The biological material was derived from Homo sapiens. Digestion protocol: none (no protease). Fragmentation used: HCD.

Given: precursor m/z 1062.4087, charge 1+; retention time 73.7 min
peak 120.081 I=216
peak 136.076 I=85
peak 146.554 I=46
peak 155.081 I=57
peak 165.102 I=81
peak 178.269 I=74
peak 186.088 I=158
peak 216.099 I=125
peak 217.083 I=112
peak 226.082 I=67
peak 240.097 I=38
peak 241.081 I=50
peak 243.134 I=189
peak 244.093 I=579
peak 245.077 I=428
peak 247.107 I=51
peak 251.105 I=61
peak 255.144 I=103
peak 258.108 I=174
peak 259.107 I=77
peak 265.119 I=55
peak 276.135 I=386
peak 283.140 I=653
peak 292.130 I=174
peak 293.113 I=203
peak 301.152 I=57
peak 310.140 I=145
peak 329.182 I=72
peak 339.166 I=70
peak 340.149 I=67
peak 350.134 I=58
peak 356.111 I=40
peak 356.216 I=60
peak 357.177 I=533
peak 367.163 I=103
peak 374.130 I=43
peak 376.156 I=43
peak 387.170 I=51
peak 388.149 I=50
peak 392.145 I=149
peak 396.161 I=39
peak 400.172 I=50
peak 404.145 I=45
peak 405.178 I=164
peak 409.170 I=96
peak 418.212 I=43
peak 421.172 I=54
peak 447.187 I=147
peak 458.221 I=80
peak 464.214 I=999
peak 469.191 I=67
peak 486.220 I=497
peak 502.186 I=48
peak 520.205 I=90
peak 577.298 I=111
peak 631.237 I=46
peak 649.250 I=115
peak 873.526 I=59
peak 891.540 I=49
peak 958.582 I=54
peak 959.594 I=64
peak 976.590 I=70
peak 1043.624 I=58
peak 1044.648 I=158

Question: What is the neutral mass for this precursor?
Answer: First m/z − 1.00728, then × 1: 1061.401 Da.

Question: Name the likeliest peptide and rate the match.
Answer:
  DEFQEYTM - 98%

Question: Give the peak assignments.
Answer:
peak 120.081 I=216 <imm(F)>
peak 136.076 I=85 <imm(Y)>
peak 146.554 I=46 <unknown>
peak 155.081 I=57 <unknown>
peak 165.102 I=81 <unknown>
peak 178.269 I=74 <unknown>
peak 186.088 I=158 <unknown>
peak 216.099 I=125 <unknown>
peak 217.083 I=112 <a_2>
peak 226.082 I=67 <unknown>
peak 240.097 I=38 <unknown>
peak 241.081 I=50 <unknown>
peak 243.134 I=189 <unknown>
peak 244.093 I=579 <unknown>
peak 245.077 I=428 <b_2>
peak 247.107 I=51 <unknown>
peak 251.105 I=61 <y_2>
peak 255.144 I=103 <unknown>
peak 258.108 I=174 <unknown>
peak 259.107 I=77 <unknown>
peak 265.119 I=55 <unknown>
peak 276.135 I=386 <unknown>
peak 283.140 I=653 <unknown>
peak 292.130 I=174 <unknown>
peak 293.113 I=203 <unknown>
peak 301.152 I=57 <unknown>
peak 310.140 I=145 <unknown>
peak 329.182 I=72 <unknown>
peak 339.166 I=70 <unknown>
peak 340.149 I=67 <unknown>
peak 350.134 I=58 <unknown>
peak 356.111 I=40 <unknown>
peak 356.216 I=60 <unknown>
peak 357.177 I=533 <unknown>
peak 367.163 I=103 <unknown>
peak 374.130 I=43 <unknown>
peak 376.156 I=43 <unknown>
peak 387.170 I=51 <unknown>
peak 388.149 I=50 <unknown>
peak 392.145 I=149 <b_3>
peak 396.161 I=39 <y_3-H2O>
peak 400.172 I=50 <unknown>
peak 404.145 I=45 <unknown>
peak 405.178 I=164 <unknown>
peak 409.170 I=96 <unknown>
peak 418.212 I=43 <unknown>
peak 421.172 I=54 <unknown>
peak 447.187 I=147 <unknown>
peak 458.221 I=80 <unknown>
peak 464.214 I=999 <unknown>
peak 469.191 I=67 <unknown>
peak 486.220 I=497 <unknown>
peak 502.186 I=48 <unknown>
peak 520.205 I=90 <b_4>
peak 577.298 I=111 <unknown>
peak 631.237 I=46 <b_5-H2O>
peak 649.250 I=115 <b_5>
peak 873.526 I=59 <unknown>
peak 891.540 I=49 <unknown>
peak 958.582 I=54 <unknown>
peak 959.594 I=64 <unknown>
peak 976.590 I=70 <unknown>
peak 1043.624 I=58 <unknown>
peak 1044.648 I=158 <unknown>

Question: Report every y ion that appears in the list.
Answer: y2.